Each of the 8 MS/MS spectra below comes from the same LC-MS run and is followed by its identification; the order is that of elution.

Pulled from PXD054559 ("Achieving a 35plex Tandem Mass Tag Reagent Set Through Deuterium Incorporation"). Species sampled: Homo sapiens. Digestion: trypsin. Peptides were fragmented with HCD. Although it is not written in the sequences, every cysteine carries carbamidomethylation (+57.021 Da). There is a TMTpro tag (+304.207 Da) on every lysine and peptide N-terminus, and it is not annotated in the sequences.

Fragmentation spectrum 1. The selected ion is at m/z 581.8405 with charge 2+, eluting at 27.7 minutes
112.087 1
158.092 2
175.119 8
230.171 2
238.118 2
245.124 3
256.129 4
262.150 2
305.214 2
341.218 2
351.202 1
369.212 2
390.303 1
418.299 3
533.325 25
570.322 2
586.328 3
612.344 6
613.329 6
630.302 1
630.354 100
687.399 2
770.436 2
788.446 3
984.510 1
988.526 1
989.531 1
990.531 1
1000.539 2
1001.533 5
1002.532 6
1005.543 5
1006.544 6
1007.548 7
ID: LDPGTISR
Reliability: near certain
Mods: only the fixed ones | Elemental formula: C44[13C]7H88N12[15N]2O16 | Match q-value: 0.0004 | Neutral mass: 1161.666 Da
Interpreted peaks: 112.087: imm(R-NH3), 158.092: y1-NH3, 175.119: y1, 238.118: int(PGT-H2O), 245.124: y2-NH3, 256.129: int(PGT), 262.150: y2, 305.214: whole tag, 369.212: int(PGTI), 390.303: a1, 418.299: b1, 533.325: b2, 612.344: y6-H2O, 613.329: y6-NH3, 630.354: y6, 687.399: b4, 770.436: b5-H2O, 788.446: b5

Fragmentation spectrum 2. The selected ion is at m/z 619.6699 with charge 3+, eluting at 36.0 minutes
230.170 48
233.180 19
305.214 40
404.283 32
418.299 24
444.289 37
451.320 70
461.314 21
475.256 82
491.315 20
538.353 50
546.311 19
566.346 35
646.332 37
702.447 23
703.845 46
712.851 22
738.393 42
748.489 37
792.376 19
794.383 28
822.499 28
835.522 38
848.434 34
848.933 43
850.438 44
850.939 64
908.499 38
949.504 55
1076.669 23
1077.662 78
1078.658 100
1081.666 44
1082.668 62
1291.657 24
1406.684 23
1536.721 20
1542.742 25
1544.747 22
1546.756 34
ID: RPFEDGLGDDK
Reliability: near certain
Mods: only the fixed ones | Elemental formula: C69[13C]14H131N17[15N]4O26 | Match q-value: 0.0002 | Neutral mass: 1855.988 Da
Interpreted peaks: 305.214: whole tag, 451.320: y1, 461.314: b1, 475.256: b5²⁺, 566.346: y2, 646.332: b9²⁺, 703.845: b10²⁺, 738.393: y4, 908.499: y6, 949.504: b5, 1291.657: b9, 1406.684: b10

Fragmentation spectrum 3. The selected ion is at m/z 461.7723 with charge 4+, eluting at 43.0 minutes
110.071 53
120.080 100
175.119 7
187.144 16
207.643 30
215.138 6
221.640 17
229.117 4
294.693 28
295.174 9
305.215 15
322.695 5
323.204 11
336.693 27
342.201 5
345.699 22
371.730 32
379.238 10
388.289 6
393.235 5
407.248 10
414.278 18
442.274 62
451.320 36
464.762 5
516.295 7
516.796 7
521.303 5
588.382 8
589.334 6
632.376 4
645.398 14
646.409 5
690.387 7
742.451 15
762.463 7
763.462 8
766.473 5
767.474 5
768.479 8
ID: HFTILDAPGHK
Reliability: near certain
Mods: only the fixed ones | Elemental formula: C73[13C]14H136N18[15N]4O21 | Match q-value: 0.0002 | Neutral mass: 1843.060 Da
Interpreted peaks: 110.071: imm(H), 120.080: imm(F), 187.144: int(TI-CO), 215.138: int(TI), 221.640: b1²⁺, 229.117: int(LD), 294.693: y2²⁺, 295.174: b2²⁺, 305.215: whole tag, 323.204: y3²⁺, 336.693: b3-H2O²⁺, 342.201: int(ILD), 345.699: b3²⁺, 371.730: y4²⁺, 393.235: b4-H2O²⁺, 407.248: y5²⁺, 414.278: a1, 442.274: b1, 451.320: y1, 464.762: y6²⁺, 516.295: b6²⁺, 516.796: b6²⁺+i, 521.303: y7²⁺, 588.382: y2, 645.398: y3, 690.387: b3, 742.451: y4

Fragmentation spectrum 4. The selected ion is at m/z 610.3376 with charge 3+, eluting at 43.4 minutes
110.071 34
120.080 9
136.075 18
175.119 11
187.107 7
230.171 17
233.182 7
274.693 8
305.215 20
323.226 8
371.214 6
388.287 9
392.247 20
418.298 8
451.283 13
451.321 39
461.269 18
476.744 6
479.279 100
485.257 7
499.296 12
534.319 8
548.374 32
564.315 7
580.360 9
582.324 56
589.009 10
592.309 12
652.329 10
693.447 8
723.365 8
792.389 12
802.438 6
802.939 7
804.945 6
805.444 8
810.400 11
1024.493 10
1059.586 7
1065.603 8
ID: SMEASVDVSAPK
Reliability: near certain
Mods: only the fixed ones | Elemental formula: C66[13C]14H135N15[15N]4O26S | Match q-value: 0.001 | Neutral mass: 1827.991 Da
Interpreted peaks: 274.693: y2²⁺, 305.215: whole tag, 392.247: b1, 451.321: y1, 548.374: y2, 652.329: b3, 723.365: b4, 792.389: b5-H2O, 810.400: b5, 1024.493: b7

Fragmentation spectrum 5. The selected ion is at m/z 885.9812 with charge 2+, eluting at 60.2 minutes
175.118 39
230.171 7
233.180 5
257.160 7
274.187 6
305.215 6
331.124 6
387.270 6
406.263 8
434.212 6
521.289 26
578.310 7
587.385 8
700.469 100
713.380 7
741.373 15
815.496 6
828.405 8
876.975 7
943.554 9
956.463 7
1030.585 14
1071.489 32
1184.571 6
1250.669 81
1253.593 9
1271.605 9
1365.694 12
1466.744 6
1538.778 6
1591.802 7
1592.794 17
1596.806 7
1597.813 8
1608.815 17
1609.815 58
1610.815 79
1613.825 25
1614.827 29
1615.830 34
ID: TDGYSGADISIIVR
Reliability: near certain
Mods: only the fixed ones | Elemental formula: C71[13C]7H128N18[15N]2O26 | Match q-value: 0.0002 | Neutral mass: 1769.948 Da
Interpreted peaks: 175.118: y1, 257.160: y2-NH3, 274.187: y2, 305.215: whole tag, 331.124: int(SGAD), 387.270: y3, 406.263: b1, 521.289: b2, 578.310: b3, 587.385: y5, 700.469: y6, 713.380: a4, 741.373: b4, 815.496: y7, 828.405: b5, 876.975: precursor-H2O²⁺, 943.554: y9, 956.463: b7, 1030.585: y10, 1071.489: b8, 1184.571: b9, 1250.669: y12, 1253.593: b10-H2O, 1271.605: b10, 1365.694: y13

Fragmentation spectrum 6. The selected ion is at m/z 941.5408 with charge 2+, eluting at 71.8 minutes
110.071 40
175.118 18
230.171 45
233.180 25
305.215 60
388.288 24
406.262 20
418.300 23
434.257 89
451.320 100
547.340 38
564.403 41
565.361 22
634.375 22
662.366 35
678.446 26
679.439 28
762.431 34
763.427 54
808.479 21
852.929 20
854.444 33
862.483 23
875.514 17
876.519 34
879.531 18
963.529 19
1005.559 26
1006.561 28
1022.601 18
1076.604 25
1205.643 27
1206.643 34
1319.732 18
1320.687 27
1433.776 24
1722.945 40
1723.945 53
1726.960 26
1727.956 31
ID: ELSQIEAELNK
Reliability: near certain
Mods: only the fixed ones | Elemental formula: C70[13C]14H142N16[15N]4O27 | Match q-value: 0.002 | Neutral mass: 1881.067 Da
Interpreted peaks: 305.215: whole tag, 406.262: a1, 434.257: b1, 451.320: y1, 547.340: b2, 565.361: y2, 634.375: b3, 678.446: y3, 762.431: b4, 875.514: b5

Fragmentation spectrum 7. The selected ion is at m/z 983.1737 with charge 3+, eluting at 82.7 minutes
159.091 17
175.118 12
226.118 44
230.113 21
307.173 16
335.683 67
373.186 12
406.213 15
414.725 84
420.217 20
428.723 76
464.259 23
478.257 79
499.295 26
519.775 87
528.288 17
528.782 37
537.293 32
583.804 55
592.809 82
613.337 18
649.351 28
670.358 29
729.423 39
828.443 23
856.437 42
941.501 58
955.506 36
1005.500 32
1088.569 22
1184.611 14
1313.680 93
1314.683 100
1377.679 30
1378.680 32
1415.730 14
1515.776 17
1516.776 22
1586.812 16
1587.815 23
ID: GHNGWVTQIATTPQFPDM[+15.9949]ILSASR
Reliability: near certain
Mods: oxidation on M18 | Elemental formula: C124[13C]7H204N34[15N]2O39S | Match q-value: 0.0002 | Neutral mass: 2946.499 Da
Interpreted peaks: 159.091: imm(W), 175.118: y1, 226.118: int(PQ), 230.113: int(TQ), 307.173: b3²⁺, 335.683: b4²⁺, 373.186: int(PQF), 420.217: y4, 428.723: b5²⁺, 478.257: b6²⁺, 499.295: b2, 519.775: b7-H2O²⁺, 528.782: b7²⁺, 583.804: b8-H2O²⁺, 592.809: b8²⁺, 613.337: b3, 649.351: b9²⁺, 670.358: b4, 729.423: y7-CH4SO, 828.443: a5, 856.437: b5, 941.501: y9-CH4SO, 955.506: b6, 1005.500: y9, 1088.569: y10-CH4SO, 1184.611: b8, 1313.680: y12-CH4SO, 1314.683: y12-CH4SO+i, 1377.679: y12, 1378.680: b23-NH3²⁺, 1515.776: y14-CH4SO, 1516.776: y14-CH4SO+i, 1586.812: y15-CH4SO, 1587.815: y15-CH4SO+i

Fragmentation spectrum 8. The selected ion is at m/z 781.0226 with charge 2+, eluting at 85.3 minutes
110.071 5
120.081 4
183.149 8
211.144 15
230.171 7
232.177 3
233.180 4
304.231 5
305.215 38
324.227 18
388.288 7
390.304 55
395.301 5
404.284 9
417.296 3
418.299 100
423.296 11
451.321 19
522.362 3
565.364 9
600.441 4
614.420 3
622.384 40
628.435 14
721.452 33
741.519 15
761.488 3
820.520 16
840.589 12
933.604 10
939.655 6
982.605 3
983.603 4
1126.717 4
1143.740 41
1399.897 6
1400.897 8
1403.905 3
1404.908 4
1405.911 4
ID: IPLLVVGNK
Reliability: near certain
Mods: only the fixed ones | Elemental formula: C61[13C]14H131N13[15N]4O17 | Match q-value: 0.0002 | Neutral mass: 1560.031 Da
Interpreted peaks: 183.149: int(PL-CO), 211.144: int(PL), 305.215: whole tag, 324.227: int(PLL), 390.304: a1, 418.299: b1, 423.296: int(PLLV), 451.321: y1, 522.362: int(PLLVV), 565.364: y2, 600.441: a3, 622.384: y3, 628.435: b3, 721.452: y4, 741.519: b4, 820.520: y5, 840.589: b5, 933.604: y6, 939.655: b6, 1126.717: y8-NH3, 1143.740: y8